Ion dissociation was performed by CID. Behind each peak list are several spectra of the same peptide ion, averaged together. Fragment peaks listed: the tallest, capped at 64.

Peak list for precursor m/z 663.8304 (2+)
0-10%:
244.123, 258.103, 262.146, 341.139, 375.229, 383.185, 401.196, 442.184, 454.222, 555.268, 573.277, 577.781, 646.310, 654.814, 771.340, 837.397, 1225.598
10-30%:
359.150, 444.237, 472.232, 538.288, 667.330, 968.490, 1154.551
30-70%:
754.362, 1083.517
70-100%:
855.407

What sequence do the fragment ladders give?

The precursor ion (m/z 663.8304, charge 2+) has a neutral mass of 1325.646 Da.

The y series is read from the C-terminus and starts from water plus a proton (19.018):
y2 262.146: +243.128 = a gap, perhaps D + K, or R + S
y3 375.229: +113.083 = L/I
y4 538.288: +163.059 = Y
y5 667.330: +129.042 = E
y6 754.362: +87.032 = S
y7 855.407: +101.045 = T
y8 968.490: +113.083 = L/I
y9 1083.517: +115.027 = D
y10 1154.551: +71.034 = A
Delta mass, final y ion to intact peptide (MH+): 172.10 = a gap, perhaps A + T

b ladder, read from the N-terminal end, beginning with a proton (1.007):
b? 244.123: +243.116 = a gap, perhaps D + K, or G + W, or R + S
b? 359.150: +115.027 = D
b? 472.232: +113.082 = L/I
b? 573.277: +101.045 = T

Partial sequence: <172.10>ADLTSEYL<243.128>. L stands for leucine or isoleucine, which have the same mass.

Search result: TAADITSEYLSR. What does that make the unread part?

172.10 Da is TA, whose residues add up to 172.085.
243.128 Da is SR, whose residues add up to 243.133.
Peptide mass: 1325.646 Da (calculated).

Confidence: 0.99
Assigned peaks:
mz,ion
244.12,b3
258.10,int AAD
262.15,y2
341.14,b4-H2O
359.15,b4
375.23,y3
401.20,int ADIT
444.24,a5
454.22,b5-H2O
472.23,b5
538.29,y4
555.27,b6-H2O
573.28,b6
577.78,y10++
654.81,parent-H2O++
667.33,y5
754.36,y6
771.34,b8-H2O
837.40,y7-H2O
855.41,y7
968.49,y8
1083.52,y9
1154.55,y10